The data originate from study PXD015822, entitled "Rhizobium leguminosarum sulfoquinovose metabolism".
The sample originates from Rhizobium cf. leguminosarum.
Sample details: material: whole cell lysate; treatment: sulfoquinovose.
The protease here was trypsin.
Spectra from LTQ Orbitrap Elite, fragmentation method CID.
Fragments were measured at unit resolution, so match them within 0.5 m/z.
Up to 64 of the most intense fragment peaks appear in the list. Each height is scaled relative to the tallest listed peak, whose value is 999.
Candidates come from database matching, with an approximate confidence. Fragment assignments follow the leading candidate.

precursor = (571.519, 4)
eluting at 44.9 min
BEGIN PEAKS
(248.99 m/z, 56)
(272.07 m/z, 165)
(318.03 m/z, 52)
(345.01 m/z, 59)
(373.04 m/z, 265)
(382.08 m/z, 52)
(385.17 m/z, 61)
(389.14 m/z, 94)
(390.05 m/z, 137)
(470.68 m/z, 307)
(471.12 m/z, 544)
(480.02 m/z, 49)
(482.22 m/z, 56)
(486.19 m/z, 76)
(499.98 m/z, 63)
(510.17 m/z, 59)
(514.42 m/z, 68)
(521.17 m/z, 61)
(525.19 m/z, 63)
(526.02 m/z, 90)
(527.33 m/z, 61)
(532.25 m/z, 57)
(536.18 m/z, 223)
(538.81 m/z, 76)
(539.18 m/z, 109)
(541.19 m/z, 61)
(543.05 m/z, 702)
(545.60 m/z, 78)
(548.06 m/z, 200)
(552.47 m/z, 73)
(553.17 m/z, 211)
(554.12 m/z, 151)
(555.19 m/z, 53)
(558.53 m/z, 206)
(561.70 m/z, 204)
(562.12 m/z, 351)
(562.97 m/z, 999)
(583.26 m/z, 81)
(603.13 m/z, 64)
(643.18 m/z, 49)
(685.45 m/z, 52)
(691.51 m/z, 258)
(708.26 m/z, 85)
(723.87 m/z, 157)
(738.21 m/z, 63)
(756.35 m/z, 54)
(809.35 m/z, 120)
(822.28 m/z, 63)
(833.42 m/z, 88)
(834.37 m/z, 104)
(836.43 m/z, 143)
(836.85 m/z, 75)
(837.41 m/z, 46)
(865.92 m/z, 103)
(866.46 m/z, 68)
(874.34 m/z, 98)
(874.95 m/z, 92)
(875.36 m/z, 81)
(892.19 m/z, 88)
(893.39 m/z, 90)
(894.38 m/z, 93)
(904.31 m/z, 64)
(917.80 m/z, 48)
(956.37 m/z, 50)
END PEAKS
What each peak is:
373.04 y3 +PTR
708.26 y6 +GDY
809.35 y7 +T
956.37 y8 +F
691.51 y17³⁺
723.87 y18³⁺ +P
389.14 b10³⁺
526.02 b13³⁺ +YFT
894.38 b8-H2O
536.18 y4 or b5
874.34 y14²⁺ or b15²⁺
Possible identities:
1) NPARPQFTDHYFTGDYPTR [0.95]
Modifications: none; Chemical formula: C103H143N29O31; Theoretical neutral mass: 2282.0505 Da; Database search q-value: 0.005; Measured neutral mass: 2282.047 Da